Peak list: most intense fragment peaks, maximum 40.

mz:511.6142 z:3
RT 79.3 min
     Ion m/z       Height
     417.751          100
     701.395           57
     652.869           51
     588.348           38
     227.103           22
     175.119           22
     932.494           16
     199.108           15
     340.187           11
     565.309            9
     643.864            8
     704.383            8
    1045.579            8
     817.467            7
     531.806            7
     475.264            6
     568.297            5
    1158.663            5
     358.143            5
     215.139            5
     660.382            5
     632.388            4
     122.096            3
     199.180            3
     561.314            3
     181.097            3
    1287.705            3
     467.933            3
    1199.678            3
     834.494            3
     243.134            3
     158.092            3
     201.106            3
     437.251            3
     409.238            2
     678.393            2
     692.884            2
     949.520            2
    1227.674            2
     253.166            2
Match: MPELIDIRQYVR (prob. 99%)
Calculated mass: 1531.8181 Da
Error: +1.8 ppm
Explained intensity: 94%
Backbone bonds with an ion: 9 of 11
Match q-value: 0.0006
From protein: Long-chain-fatty-acid--CoA ligase 1 (Acsl1, P41216)
Taxon: Mus musculus
Order not fixed by the main ion series: I7-R8, Y10-V11
Labelled peaks: 158.092 (y1-NH3), 175.119 (y1), 199.108 (internal PE-CO), 201.106 (a2), 215.139 (internal EL-CO), 227.103 (internal PE), 243.134 (internal EL), 340.187 (internal PEL), 358.143 (b3), 409.238 (y6-NH3²⁺), 417.751 (y6²⁺), 437.251 (y3), 467.933 (y11³⁺), 475.264 (y7²⁺), 531.806 (y8²⁺), 561.314 (internal IRQY), 565.309 (y4), 568.297 (internal PELID), 588.348 (y9²⁺), 643.864 (y10-H2O²⁺), 652.869 (y10²⁺), 692.884 (y11-NH3²⁺), 701.395 (y11²⁺), 704.383 (y5-NH3), 817.467 (y6-NH3), 834.494 (y6), 932.494 (y7-NH3), 949.520 (y7), 1045.579 (y8-NH3), 1158.663 (y9-NH3), 1287.705 (y10-NH3)

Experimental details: The study covers Acyrthosiphon pisum and Mus musculus. Carbonate membrane enrichment, NEM blocking of free cysteines, Lys-C/trypsin digestion, TMTpro labelling, SDC acid precipitation, DTT de-palmitoylation and iodoacetamide alkylation, high-pH RP fractionation into 20 fractions; nanoLC C18, Orbitrap Exploris 480, HCD. Sample details: material: tissue membrane protein fraction (pooled TMT mix of six tissues); tmt channels: kidney, heart, brain, liver, brown adipose tissue, white adipose tissue (2 replicates each), tissue mixture; extract: SDC-ACE enriched de-palmitoylated peptides; method: TMTpro labelling, high pH RP fractionation, Orbitrap Exploris 480, HCD; fraction: high pH fraction 04. Proteins were subjected to digestion with trypsin. Method used for fragmentation: HCD.